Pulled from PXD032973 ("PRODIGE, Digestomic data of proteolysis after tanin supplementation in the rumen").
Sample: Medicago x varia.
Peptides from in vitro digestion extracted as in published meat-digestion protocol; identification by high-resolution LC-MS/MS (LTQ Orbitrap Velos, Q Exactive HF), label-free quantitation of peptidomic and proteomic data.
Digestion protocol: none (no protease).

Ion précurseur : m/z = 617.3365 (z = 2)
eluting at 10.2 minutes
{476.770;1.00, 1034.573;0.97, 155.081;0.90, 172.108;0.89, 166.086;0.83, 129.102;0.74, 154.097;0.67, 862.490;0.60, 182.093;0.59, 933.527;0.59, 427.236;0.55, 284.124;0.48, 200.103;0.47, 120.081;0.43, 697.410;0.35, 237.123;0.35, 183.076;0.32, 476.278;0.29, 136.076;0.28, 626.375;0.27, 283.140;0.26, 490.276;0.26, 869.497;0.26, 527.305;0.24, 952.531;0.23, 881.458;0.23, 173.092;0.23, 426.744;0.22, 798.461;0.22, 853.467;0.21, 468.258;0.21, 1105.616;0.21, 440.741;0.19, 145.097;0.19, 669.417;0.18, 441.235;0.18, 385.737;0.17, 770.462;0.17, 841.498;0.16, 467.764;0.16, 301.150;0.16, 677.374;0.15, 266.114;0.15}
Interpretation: QATAGKRNAVAF - high, 99%
Formula: C53H88N18O16 | Theoretical neutral mass: 1232.6626 Da | Mass error: -3.3 ppm | Bonds covered: 7 of 11 | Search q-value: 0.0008 | From protein: Germin-like protein (11429465, G7L6U5) | Order taken from the database: G5-K6, R7-V10
Explained peaks: {"Imm-F": 120.081, "int AT-CO": 145.097, "int AT-H2O": 155.081, "y1": 166.086, "a2": 172.108, "int AT": 173.092, "b2-H2O": 182.093, "b2-NH3": 183.076, "b2": 200.103, "y2": 237.123, "b3-H2O": 283.140, "b3-NH3": 284.124, "b3": 301.150, "b9-H2O^2": 440.741, "b9-NH3^2": 441.235, "b10-H2O^2": 490.276, "y6": 677.374, "y8": 862.490, "b9-NH3": 881.458, "y9": 933.527, "y10": 1034.573, "y11": 1105.616}